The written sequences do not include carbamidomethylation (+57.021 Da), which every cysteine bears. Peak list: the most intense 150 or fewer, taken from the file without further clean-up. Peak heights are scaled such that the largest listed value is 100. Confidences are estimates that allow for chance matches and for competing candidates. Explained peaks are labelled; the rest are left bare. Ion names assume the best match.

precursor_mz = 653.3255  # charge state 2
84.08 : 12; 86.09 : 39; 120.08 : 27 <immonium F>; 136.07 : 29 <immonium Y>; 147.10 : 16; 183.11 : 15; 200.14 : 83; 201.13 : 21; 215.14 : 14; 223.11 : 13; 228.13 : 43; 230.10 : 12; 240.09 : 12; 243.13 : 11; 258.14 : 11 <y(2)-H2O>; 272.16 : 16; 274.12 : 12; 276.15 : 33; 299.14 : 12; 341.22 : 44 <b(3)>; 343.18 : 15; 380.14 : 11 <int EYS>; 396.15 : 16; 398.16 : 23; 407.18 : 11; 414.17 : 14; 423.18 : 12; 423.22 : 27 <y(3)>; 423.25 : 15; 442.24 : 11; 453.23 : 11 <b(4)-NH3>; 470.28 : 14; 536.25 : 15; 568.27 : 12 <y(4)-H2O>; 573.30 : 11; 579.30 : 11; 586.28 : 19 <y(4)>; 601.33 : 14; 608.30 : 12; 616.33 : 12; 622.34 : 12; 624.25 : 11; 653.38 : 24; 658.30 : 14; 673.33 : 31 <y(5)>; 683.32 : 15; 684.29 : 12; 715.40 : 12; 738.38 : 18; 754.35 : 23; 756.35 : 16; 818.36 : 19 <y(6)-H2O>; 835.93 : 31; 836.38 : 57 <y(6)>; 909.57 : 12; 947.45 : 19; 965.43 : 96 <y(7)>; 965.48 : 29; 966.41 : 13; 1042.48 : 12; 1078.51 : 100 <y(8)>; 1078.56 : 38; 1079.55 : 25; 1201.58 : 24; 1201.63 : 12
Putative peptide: NLLEYSYFEK, probability 99%
PTMs: none; Molecular formula: C62H88N12O19; Intensity explained: 34%; Cleavages seen: 6 of 9; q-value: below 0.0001; From protein: Zinc finger protein 738 (ZNF738, Q8NE65); Protein positions: 23-32; Organism: Homo sapiens

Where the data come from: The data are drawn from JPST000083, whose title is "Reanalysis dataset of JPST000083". This one is from Homo sapiens. Experimental condition: strain: 414C2 induced pluripotent stem cell line; material: cells. Digest: trypsin. Note that the instrument was TripleTOF 5600.